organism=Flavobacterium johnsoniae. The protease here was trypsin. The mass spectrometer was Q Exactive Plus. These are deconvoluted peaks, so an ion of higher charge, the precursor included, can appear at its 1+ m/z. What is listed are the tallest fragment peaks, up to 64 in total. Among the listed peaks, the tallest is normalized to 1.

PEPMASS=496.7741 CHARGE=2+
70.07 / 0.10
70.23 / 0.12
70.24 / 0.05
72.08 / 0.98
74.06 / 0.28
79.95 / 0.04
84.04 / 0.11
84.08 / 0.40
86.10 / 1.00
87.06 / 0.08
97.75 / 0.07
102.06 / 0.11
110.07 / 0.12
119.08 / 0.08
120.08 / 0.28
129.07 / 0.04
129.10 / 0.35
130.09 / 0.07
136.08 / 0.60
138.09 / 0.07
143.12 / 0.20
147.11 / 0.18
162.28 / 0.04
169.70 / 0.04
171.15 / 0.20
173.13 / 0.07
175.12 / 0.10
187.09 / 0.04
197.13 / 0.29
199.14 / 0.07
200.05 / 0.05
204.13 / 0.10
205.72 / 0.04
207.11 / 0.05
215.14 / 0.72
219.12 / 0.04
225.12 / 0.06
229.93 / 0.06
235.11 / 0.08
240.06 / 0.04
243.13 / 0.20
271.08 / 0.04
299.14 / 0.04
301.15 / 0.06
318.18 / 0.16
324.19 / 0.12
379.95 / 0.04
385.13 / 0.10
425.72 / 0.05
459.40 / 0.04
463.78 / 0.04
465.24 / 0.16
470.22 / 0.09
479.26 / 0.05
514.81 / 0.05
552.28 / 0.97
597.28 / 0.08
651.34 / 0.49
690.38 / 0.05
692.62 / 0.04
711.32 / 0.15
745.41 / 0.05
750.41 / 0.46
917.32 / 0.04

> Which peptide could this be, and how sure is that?
EIVVSFNGK
Confidence: 0.99

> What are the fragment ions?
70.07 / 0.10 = ?
70.23 / 0.12 = ?
70.24 / 0.05 = ?
72.08 / 0.98 = imm. V
74.06 / 0.28 = ?
79.95 / 0.04 = ?
84.04 / 0.11 = imm. E-H2O
84.08 / 0.40 = imm. K-NH3
86.10 / 1.00 = imm. L/I
87.06 / 0.08 = imm. N
97.75 / 0.07 = ?
102.06 / 0.11 = a1
110.07 / 0.12 = ?
119.08 / 0.08 = ?
120.08 / 0.28 = imm. F
129.07 / 0.04 = ?
129.10 / 0.35 = y1-H2O
130.09 / 0.07 = y1-NH3
136.08 / 0.60 = ?
138.09 / 0.07 = ?
143.12 / 0.20 = ?
147.11 / 0.18 = y1
162.28 / 0.04 = ?
169.70 / 0.04 = ?
171.15 / 0.20 = VV-CO internal
173.13 / 0.07 = ?
175.12 / 0.10 = ?
187.09 / 0.04 = ?
197.13 / 0.29 = ?
199.14 / 0.07 = VV internal
200.05 / 0.05 = ?
204.13 / 0.10 = y2
205.72 / 0.04 = ?
207.11 / 0.05 = SF-CO internal
215.14 / 0.72 = a2
219.12 / 0.04 = ?
225.12 / 0.06 = b2-H2O
229.93 / 0.06 = ?
235.11 / 0.08 = SF internal
240.06 / 0.04 = ?
243.13 / 0.20 = b2
271.08 / 0.04 = ?
299.14 / 0.04 = ?
301.15 / 0.06 = y3-NH3
318.18 / 0.16 = y3
324.19 / 0.12 = b3-H2O
379.95 / 0.04 = ?
385.13 / 0.10 = ?
425.72 / 0.05 = ?
459.40 / 0.04 = ?
463.78 / 0.04 = ?
465.24 / 0.16 = y4
470.22 / 0.09 = ?
479.26 / 0.05 = ?
514.81 / 0.05 = ?
552.28 / 0.97 = y5
597.28 / 0.08 = ?
651.34 / 0.49 = y6
690.38 / 0.05 = ?
692.62 / 0.04 = ?
711.32 / 0.15 = ?
745.41 / 0.05 = ?
750.41 / 0.46 = y7
917.32 / 0.04 = ?